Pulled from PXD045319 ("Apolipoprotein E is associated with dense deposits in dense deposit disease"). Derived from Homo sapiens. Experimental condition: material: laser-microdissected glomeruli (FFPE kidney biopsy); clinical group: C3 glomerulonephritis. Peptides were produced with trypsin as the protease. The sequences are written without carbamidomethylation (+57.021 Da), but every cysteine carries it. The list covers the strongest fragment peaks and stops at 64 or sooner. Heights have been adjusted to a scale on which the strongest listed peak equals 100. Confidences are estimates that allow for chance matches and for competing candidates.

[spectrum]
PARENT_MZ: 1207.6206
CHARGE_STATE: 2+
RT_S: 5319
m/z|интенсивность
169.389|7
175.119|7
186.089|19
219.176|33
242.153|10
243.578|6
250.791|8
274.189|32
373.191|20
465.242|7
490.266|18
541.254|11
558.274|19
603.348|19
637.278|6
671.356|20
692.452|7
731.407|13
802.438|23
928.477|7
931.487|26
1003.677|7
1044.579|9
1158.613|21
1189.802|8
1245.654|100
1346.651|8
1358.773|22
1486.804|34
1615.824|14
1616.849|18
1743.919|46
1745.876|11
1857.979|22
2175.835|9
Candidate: GQLQMIQEQISNLEAQITDVR
Match probability: 0.99
Could also be: none found
Modifications: none; Monoisotopic mass: 2413.2271 Da; Precursor mass error: -0.2 ppm; Matched intensity: 71%; Cleavages seen: 15 of 20; Protein: Keratin, type I cytoskeletal 9 (KRT9, P35527); Position in protein: 407-427; Organism: Homo sapiens
What each peak is: {"y1": 175.12, "y2": 274.19, "y4": 490.27, "y5": 603.35, "y6": 731.41, "y7": 802.44, "y8": 931.49, "y9": 1044.58, "y10": 1158.61, "y11": 1245.65, "y13": 1486.80, "y14": 1615.82, "y15": 1743.92, "b2": 186.09, "b5": 558.27, "b6": 671.36, "b5-NH3": 541.25, "internal-QL": 242.15, "internal-LQM": 373.19}